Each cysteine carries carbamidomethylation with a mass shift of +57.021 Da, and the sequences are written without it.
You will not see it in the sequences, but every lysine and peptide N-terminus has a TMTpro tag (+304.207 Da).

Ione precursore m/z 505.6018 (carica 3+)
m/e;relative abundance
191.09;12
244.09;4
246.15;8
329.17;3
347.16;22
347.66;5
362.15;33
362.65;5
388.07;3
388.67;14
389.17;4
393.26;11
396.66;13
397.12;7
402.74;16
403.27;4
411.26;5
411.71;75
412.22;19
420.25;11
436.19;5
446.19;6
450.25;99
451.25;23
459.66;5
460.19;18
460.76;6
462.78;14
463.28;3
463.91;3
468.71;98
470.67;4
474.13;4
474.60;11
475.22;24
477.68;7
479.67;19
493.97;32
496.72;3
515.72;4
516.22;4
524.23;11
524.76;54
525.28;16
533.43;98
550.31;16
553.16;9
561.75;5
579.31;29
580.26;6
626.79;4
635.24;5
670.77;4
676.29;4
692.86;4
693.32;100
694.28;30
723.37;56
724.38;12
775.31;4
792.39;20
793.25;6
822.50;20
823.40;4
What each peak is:
| m/z | ion |
|---|---|
| 246.15 | y2 |
| 393.26 | y3 |
| 579.31 | y5 |
| 347.16 | y6 2+ |
| 362.15 | b1 |
| 468.71 | b6 2+ |
| 561.75 | b8 2+ |
| 402.74 | b5-H2O 2+ or y7-H2O 2+ |
| 411.71 | y7 2+ or b5 2+ |
| 693.32 | y6 or b4 |
| 822.50 | b5 or y7 |
| 580.26 | y5 isotope |
Proposed sequence: GFLAENADFAR
Probability: 0.98
Formula: C62[13C]7H104N16[15N]2O20 | Theoretical neutral mass: 1513.7850 Da | Mass error: -0.9 ppm | Share of listed intensity explained: 36% | Bond coverage: 5 of 10 | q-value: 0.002 | Order not fixed by the main ion series: F2-E5, A7-D8, A10-R11

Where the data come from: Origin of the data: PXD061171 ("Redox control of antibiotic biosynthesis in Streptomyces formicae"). Sample organism: Streptomyces formicae. Conditions of this sample: material: whole-cell biomass; medium: SFM agar; time: 5 days growth. Enzyme used for proteolysis: trypsin. Spectra from Orbitrap Eclipse, fragmentation method CID. Fragment masses are of low resolution, good to about 0.5 m/z.